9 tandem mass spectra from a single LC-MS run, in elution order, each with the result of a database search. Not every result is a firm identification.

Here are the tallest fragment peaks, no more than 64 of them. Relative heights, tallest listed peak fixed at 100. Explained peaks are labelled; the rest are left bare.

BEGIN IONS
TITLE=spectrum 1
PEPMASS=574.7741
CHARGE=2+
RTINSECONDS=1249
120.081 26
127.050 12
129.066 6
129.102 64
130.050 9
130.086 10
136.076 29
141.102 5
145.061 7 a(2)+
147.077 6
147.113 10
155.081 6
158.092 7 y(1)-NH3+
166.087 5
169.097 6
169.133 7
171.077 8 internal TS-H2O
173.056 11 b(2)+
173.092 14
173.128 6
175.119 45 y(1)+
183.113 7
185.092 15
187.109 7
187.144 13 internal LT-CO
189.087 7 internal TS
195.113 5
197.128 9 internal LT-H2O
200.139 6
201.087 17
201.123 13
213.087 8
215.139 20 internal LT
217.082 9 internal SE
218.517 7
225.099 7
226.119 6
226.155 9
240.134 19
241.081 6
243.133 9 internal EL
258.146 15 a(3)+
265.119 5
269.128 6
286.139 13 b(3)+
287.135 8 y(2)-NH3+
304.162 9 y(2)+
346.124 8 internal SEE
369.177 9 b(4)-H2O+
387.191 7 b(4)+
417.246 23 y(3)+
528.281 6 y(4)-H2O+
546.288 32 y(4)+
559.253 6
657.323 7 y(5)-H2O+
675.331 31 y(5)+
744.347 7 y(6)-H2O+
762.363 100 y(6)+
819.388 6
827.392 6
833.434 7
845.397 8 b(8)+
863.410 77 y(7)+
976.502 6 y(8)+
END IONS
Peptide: GDLTSEELER
Posterior probability: 0.99

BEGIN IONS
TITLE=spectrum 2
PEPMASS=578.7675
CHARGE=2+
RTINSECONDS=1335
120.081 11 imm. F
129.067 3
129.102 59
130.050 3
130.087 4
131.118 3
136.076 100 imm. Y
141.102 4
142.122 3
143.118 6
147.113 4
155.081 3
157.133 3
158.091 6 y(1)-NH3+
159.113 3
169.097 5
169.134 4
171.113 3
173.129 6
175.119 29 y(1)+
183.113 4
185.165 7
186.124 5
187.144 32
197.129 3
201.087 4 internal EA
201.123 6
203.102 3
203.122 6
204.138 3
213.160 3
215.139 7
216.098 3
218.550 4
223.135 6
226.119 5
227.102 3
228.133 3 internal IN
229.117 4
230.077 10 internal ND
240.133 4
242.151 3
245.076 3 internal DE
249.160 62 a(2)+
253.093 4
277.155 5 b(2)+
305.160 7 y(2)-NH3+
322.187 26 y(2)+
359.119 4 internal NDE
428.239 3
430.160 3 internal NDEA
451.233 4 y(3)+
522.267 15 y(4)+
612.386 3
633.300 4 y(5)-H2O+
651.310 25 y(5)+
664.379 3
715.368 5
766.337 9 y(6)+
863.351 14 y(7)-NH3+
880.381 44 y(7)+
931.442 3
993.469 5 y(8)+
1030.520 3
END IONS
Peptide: YINDEAEFR
Posterior probability: 0.99

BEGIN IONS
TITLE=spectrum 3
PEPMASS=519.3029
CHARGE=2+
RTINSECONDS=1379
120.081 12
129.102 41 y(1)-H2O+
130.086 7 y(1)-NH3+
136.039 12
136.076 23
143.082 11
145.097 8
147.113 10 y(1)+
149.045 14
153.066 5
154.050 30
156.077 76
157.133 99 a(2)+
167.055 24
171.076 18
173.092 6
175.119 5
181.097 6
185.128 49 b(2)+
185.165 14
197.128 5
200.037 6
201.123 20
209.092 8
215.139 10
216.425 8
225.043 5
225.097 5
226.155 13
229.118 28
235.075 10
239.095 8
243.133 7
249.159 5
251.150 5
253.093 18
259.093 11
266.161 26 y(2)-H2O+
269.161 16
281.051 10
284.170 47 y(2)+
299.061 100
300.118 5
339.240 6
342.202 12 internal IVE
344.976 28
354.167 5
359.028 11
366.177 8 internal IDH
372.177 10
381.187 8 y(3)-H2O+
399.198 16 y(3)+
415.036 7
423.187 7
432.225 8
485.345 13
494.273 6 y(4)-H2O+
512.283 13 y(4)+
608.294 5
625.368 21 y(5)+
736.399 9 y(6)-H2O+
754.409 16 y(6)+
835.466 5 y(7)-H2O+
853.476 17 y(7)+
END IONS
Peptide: AIVEIIDHK
Posterior probability: 0.99

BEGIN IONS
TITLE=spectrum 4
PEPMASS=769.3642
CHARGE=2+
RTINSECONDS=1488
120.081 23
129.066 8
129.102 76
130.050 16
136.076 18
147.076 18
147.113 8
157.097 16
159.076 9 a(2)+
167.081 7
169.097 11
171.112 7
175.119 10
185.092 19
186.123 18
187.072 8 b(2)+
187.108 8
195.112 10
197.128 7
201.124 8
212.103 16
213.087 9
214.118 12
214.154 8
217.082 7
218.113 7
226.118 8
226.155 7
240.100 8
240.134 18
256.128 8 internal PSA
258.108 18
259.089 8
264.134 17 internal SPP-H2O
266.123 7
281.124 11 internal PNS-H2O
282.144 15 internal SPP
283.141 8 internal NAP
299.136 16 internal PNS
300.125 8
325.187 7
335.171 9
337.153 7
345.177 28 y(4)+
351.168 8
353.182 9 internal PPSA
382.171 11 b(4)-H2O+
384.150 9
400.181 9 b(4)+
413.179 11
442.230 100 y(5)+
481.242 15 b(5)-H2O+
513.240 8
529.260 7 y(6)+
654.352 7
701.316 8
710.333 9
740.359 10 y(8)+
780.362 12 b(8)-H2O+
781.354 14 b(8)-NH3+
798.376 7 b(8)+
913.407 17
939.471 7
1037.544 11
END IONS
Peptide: EGVNVNNAPNSPPSAA
Posterior probability: 0.90

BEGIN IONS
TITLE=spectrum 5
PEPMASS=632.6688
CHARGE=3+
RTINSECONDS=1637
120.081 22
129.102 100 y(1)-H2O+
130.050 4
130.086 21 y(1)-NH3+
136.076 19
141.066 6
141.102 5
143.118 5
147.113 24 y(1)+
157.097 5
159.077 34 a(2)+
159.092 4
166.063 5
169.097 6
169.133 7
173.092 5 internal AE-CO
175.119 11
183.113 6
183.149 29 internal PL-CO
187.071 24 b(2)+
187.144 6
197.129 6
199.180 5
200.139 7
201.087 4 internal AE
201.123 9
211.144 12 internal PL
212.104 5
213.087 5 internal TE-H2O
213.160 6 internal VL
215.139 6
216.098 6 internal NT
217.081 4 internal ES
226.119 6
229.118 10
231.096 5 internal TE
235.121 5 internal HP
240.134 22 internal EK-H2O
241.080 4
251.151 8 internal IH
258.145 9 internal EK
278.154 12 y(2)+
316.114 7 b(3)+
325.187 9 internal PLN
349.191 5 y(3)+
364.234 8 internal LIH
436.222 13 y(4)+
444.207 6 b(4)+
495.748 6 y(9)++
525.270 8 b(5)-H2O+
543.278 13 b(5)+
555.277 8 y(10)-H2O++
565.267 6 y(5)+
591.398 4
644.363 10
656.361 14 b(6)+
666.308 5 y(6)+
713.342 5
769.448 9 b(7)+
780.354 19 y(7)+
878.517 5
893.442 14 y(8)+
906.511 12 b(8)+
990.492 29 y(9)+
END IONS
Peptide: DAEKVLIHPLNTESAMK
Posterior probability: 0.99

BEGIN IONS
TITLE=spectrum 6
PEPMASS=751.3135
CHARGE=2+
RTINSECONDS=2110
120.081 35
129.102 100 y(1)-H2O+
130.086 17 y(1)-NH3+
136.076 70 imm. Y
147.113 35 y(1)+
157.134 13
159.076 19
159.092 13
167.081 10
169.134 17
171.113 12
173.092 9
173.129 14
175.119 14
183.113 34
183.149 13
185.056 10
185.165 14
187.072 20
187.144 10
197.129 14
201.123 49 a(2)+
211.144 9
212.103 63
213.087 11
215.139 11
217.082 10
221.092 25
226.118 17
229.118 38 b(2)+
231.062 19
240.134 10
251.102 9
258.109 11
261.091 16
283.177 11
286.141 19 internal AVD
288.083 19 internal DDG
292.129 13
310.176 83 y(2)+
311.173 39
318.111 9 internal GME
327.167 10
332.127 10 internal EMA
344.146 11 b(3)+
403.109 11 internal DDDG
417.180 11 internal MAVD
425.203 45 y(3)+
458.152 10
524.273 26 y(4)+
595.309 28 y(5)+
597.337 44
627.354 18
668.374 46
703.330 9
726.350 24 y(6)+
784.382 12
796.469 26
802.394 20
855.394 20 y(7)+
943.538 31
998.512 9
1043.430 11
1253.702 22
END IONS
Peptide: IDDDGMEMAVDYK
Posterior probability: 0.99

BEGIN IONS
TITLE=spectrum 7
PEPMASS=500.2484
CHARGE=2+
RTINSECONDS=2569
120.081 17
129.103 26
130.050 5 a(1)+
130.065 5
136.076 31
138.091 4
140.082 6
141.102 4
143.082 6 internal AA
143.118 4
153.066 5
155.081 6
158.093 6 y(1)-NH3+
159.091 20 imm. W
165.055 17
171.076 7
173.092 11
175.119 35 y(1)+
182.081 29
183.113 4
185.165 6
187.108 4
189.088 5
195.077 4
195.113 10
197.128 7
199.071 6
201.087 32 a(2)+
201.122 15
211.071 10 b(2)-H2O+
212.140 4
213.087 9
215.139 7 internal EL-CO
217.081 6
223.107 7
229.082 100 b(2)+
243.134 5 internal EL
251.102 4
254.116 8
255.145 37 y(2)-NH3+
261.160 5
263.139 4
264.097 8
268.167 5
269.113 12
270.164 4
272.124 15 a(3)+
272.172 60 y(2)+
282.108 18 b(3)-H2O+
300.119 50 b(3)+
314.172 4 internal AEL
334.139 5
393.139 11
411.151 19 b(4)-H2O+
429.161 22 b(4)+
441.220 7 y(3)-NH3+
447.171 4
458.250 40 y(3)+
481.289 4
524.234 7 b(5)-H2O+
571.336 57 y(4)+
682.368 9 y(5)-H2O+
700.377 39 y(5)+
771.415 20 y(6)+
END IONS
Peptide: (fo)-EAAELWPR
Posterior probability: 0.65

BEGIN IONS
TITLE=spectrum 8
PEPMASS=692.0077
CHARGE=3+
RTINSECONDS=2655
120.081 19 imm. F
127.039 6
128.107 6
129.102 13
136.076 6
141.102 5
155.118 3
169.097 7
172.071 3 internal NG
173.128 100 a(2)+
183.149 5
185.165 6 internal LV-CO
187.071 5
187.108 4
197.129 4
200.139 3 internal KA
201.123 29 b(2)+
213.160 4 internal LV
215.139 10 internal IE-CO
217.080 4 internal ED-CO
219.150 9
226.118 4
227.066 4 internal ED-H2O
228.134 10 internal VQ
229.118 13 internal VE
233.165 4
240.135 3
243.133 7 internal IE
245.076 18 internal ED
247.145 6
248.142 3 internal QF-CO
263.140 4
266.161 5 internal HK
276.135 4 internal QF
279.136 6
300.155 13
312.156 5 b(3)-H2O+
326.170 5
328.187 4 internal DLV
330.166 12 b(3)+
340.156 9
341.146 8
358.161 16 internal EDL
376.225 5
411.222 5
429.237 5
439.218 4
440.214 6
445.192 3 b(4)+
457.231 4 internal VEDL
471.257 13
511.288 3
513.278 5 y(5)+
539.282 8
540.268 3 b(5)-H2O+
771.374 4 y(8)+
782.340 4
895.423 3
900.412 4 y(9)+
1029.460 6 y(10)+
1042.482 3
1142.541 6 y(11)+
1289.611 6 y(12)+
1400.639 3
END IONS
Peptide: TVEDLVQFIEENGSHKASA
Posterior probability: 0.99

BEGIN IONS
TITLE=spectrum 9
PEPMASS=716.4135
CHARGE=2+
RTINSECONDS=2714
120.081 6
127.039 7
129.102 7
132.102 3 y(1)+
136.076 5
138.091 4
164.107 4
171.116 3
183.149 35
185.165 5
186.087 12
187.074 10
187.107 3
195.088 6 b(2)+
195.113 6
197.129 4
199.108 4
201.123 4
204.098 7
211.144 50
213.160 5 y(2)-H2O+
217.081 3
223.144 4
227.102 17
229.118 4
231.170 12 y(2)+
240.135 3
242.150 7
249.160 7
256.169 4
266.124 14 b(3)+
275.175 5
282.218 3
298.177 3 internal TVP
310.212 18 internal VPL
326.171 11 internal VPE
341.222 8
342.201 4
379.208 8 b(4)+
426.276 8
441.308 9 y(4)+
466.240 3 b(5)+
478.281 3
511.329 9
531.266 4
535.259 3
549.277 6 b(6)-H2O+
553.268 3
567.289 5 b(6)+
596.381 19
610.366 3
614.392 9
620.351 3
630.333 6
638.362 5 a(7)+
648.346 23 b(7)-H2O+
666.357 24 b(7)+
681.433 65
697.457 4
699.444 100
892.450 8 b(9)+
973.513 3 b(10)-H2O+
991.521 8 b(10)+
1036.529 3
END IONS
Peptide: GHAISTVPEVPLVI
Posterior probability: 0.99

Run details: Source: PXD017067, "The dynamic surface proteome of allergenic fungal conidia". Recorded for this sample: organism: Alternaria alternata; material: resting conidia. The proteins were cleaved with trypsin. Spectra from Q Exactive.